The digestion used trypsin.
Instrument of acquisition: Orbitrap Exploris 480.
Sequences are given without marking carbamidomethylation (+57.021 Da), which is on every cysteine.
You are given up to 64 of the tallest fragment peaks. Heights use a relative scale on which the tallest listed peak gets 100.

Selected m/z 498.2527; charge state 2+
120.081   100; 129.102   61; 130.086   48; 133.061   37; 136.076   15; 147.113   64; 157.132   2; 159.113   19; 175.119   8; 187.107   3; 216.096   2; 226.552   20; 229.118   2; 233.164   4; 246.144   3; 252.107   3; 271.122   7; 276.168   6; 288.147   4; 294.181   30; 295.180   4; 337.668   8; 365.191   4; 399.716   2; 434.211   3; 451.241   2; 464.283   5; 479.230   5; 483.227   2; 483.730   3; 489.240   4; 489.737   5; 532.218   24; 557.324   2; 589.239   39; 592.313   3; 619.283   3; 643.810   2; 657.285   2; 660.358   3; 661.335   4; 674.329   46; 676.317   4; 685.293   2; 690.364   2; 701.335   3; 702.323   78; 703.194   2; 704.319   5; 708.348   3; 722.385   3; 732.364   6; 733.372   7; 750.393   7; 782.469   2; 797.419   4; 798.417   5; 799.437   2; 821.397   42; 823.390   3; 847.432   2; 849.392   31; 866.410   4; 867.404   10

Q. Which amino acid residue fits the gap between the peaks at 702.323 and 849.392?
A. The difference is 147.069, which corresponds to phenylalanine (F), residue mass 147.068.

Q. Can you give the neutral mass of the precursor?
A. By the relation M = (m/z − 1.00728) × 2, M is 994.491 Da.

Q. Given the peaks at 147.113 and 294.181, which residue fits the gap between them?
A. The observed gap, 147.068, agrees with the residue mass of phenylalanine (F), 147.068.

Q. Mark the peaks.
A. 147.113 is y_1 +K, 294.181 is y_2 +F, 464.283 is y_4 +GL, 288.147 is b_2 +MR, 532.218 is b_4 +ED, 589.239 is b_5 +G, 702.323 is b_6 +L, 849.392 is b_7 +F, 129.102 is y_1-H2O, 130.086 is y_1-NH3, 276.168 is y_2-H2O, 847.432 is y_7-NH3, 271.122 is b_2-NH3, 685.293 is b_6-NH3, 674.329 is a_6, 821.397 is a_7, 489.737 is precursor-NH3++, 120.081 is immonium F

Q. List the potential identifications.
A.
- MREDGLFK	0.99